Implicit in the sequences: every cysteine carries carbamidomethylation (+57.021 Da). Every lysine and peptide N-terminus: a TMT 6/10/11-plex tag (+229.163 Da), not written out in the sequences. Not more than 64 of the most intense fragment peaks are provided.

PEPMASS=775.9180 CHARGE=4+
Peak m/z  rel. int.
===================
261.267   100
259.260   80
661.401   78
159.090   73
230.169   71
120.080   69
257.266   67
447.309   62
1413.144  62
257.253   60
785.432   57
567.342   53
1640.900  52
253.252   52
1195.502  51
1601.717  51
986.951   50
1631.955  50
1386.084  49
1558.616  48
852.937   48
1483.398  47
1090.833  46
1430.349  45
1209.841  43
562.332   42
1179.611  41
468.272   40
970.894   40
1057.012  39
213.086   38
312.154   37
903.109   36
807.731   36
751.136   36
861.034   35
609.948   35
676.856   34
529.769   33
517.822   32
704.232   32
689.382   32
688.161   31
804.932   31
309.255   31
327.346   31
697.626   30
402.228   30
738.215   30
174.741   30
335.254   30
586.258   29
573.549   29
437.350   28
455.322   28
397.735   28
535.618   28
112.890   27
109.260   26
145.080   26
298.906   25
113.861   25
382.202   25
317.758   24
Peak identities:
- F immonium, 120.080
- W immonium, 159.090
- tag ion, 230.169
- b5^2+, 397.735
- y2, 447.309
- b2, 468.272
- y3, 562.332
- b3, 567.342
- y4, 661.401
Possible identities:
1. THVINNTIEPTWNSIFETIVDAK [0.90]
Modifications: only the fixed ones | Elemental formula: C135[13C]8H224N32[15N]2O42 | Theoretical neutral mass: 3099.6646 Da | Precursor error: -7.0 ppm | Share of listed intensity explained: 19% | Bonds covered: 6 of 22 | Taxon: Mytilus galloprovincialis | Precursor neutral mass: 3099.643 Da | Order not shown by the fragments: T1-H2, I4-N5, N6-I19, A22-K23

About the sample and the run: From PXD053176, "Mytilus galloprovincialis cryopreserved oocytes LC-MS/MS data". Sampled organism(s): Mytilus galloprovincialis. Enzyme used for proteolysis: trypsin. Acquisition was done on LTQ Orbitrap Elite.